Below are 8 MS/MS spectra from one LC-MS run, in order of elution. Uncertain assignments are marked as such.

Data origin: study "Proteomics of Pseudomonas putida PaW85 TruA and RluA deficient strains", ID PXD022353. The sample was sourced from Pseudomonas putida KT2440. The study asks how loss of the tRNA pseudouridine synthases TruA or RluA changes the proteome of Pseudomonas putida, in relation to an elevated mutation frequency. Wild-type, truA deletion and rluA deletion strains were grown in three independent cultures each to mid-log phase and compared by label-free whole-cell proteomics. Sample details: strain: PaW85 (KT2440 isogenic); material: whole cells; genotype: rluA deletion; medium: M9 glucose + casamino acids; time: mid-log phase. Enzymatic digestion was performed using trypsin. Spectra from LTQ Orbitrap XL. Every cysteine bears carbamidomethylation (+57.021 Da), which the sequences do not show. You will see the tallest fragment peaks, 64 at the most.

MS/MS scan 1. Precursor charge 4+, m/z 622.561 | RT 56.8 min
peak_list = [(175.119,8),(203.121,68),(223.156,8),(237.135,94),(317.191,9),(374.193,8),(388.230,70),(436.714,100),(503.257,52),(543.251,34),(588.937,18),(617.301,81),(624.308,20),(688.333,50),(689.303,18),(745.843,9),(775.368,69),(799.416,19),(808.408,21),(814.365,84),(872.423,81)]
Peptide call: MVEGSRKPSVPTTSASPSANDAAAR (high, 90%)
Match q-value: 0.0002; Residues whose order the peaks leave open: M1-S16
Peak labels: y1 (175.12) | a2 (203.12) | y3 (317.19) | y4 (388.23) | y9 2+ (436.71) | y5 (503.26) | y6 (617.30) | b19 3+ (624.31) | y7 (688.33) | y8 (775.37) | b16 2+ (808.41) | y9 (872.42)

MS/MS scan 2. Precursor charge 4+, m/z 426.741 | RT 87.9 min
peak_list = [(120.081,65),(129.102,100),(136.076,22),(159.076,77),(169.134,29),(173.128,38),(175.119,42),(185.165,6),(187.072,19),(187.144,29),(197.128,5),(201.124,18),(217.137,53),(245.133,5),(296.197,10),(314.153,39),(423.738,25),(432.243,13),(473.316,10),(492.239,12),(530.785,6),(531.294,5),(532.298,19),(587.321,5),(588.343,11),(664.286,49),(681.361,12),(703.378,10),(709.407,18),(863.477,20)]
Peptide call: KTIGMLVDHGIQHVR (high, 90%)
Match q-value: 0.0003; Residues whose order the peaks leave open: K1-I3, G4-M5, V7-D8, G10-V14
Peak labels: y1 (175.12) | y7 2+ (423.74) | y9 2+ (530.79) | b5 (531.29) | y10 2+ (587.32) | y12 2+ (681.36) | y6 (709.41)

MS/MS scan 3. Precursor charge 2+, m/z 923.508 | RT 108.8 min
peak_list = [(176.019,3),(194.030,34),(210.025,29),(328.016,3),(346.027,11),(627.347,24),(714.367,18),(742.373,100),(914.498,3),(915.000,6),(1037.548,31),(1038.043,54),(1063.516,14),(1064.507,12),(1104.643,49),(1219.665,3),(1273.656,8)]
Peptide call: REILDDPKYGSQILAK (low, 60%) / another sequence or form (low, 40%)
Peak labels: b5 (627.35) | b6 (742.37) | prec-H2O 2+ (914.50) | prec-NH3 2+ (915.00) | y10 (1104.64) | y11 (1219.67)

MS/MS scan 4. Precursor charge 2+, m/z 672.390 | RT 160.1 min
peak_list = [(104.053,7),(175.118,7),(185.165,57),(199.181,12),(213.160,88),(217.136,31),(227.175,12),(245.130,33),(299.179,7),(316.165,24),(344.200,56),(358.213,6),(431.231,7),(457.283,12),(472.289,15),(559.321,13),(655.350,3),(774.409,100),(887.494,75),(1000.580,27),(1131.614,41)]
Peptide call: LVMLLTNSPSIR (very high, 99%)
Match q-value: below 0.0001; Residues whose order the peaks leave open: L1-V2, T6-N7, P9-I11
Peak labels: immonium M (104.05) | y1 (175.12) | a2 (185.17) | LL-CO internal (199.18) | b2 (213.16) | ML-CO internal (217.14) | LL internal (227.18) | ML internal (245.13) | b3 (344.20) | MLL internal (358.21) | b4 (457.28) | y4 (472.29) | y5 (559.32) | y6-H2O (655.35) | y7 (774.41) | y8 (887.49) | y9 (1000.58) | y10 (1131.61)

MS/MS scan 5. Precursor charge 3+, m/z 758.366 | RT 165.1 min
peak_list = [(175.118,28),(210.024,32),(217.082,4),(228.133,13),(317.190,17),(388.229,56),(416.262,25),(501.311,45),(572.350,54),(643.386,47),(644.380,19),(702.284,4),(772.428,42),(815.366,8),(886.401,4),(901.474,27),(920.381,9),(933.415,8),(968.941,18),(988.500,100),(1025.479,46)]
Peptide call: GAQNGCILAGDDISEEAAIAAAR (high, 90%)
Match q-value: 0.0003; Residues whose order the peaks leave open: G1-I13
Peak labels: y1 (175.12) | SE internal (217.08) | y3 (317.19) | y4 (388.23) | y5 (501.31) | y6 (572.35) | y7 (643.39) | y8 (772.43) | y9 (901.47) | y10 (988.50)

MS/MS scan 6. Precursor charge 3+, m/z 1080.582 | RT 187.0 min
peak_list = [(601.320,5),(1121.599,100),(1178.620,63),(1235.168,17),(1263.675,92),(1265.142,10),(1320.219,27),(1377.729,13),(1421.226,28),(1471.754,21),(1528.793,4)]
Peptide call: AILTSDLGLNPSSAGTTIRVPMPALTEETRK (high, 90%)
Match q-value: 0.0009; Residues whose order the peaks leave open: A1-L3, T4-S5, P11-K31
Peak labels: b6 (601.32) | y21 2+ (1121.60) | y22 2+ (1178.62) | y23 2+ (1235.17) | y24 2+ (1263.68) | y25 2+ (1320.22) | y26 2+ (1377.73) | y28 2+ (1471.75)

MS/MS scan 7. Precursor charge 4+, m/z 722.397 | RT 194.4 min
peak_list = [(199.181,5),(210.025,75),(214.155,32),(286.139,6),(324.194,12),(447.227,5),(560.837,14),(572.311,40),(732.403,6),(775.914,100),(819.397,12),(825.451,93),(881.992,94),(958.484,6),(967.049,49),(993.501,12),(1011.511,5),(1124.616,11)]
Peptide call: QIVADLDAQGLLVSIDDHALKVPKGDR (high, 90%)
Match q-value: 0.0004; Residues whose order the peaks leave open: Q1-Q9, I15-D17, H18-V22, P23-R27
Peak labels: a2 (214.16) | VAD internal (286.14) | b3-NH3 (324.19) | y10 2+ (560.84) | y5 (572.31) | y13 2+ (732.40) | y14 2+ (775.91) | y15 2+ (825.45) | y16 2+ (881.99) | y18 2+ (967.05) | b10-H2O (993.50) | b10 (1011.51)

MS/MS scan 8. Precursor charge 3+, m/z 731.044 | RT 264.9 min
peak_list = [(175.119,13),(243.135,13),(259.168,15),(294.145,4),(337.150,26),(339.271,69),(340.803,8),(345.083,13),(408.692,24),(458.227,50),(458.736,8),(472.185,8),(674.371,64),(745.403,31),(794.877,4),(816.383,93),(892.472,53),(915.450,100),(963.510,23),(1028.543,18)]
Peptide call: RAECWIVLEAAFAAEEVVK (high, 90%)
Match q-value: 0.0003; Residues whose order the peaks leave open: R1-I6, E9-A10, A14-K19
Peak labels: LE internal (243.14) | b6 2+ (408.69) | b7 2+ (458.23) | y6 (674.37) | y7 (745.40) | b6 (816.38) | y8 (892.47) | b7 (915.45) | y9 (963.51) | b8 (1028.54)